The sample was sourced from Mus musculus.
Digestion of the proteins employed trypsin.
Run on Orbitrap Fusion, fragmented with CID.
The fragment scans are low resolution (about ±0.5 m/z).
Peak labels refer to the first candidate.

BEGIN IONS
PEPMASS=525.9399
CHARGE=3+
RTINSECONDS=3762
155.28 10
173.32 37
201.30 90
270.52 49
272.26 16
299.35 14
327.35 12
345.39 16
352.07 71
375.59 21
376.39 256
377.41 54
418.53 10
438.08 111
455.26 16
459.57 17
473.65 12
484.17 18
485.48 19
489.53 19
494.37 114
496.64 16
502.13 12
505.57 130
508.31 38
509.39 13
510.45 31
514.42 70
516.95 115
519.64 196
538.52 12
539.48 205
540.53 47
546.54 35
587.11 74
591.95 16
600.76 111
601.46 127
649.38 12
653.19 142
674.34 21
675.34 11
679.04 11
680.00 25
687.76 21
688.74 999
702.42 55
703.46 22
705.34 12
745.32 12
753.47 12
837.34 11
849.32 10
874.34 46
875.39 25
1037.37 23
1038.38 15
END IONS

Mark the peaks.
a2 173.32
b2 201.30
y2^2+ 270.52
y3^2+ 352.07
y1 376.39
y1 13C 377.41
b8^2+ 438.08
b9-H2O^2+ 510.45
b9^2+ 519.64
y2 539.48
y2 13C 540.53
y6^2+ 546.54
b10^2+ 600.76
y8^2+ 653.19
y9^2+ 688.74
y3 702.42
y3 13C 703.46
b8 874.34
b8 13C 875.39
b9 1037.37
b9 13C 1038.38

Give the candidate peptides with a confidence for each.
AEAGRPYEYYK[TMT6plex], 98%

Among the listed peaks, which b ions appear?
b2, b8, b9 and b10.

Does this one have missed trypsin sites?
Missed sites: 0.